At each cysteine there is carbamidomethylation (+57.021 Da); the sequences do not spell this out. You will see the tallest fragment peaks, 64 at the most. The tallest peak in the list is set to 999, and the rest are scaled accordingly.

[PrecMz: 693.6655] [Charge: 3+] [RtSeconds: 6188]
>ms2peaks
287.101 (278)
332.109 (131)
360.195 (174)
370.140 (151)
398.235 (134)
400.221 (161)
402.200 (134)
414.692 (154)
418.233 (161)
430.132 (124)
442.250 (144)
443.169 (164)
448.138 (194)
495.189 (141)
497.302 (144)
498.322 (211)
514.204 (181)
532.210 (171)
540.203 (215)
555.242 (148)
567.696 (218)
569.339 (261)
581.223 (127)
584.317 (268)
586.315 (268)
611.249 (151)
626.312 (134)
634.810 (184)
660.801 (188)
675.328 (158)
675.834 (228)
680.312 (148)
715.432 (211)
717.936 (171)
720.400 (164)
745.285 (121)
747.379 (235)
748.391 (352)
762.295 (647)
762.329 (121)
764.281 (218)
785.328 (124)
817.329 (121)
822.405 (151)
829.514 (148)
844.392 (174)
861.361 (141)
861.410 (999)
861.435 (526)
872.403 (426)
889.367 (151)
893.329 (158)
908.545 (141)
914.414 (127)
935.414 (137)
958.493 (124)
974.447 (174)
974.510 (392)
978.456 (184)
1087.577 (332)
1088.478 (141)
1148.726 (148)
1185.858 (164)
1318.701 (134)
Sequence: DLDSEMAMVLINYVYFR
Probability correct: 90%
Molecular formula: C94H143N21O28S2
Calculated mass: 2077.9853 Da
Precursor error: -5.1 ppm
Matched intensity: 22%
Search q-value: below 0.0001
Observed mass: 2077.975 Da
Order not fixed by the main ion series: D1-A7, V14-R17
Marked peaks: 762.30 (b7) | 861.44 (y6) | 974.51 (y7) | 1087.58 (y8) | 584.32 (y4) | 747.38 (y5) | 844.39 (y6-NH3) | 893.33 (b8) | 332.11 (internal DSE)

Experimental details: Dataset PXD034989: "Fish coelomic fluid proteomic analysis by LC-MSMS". Digestion of the proteins employed trypsin. Spectra from timsTOF Pro.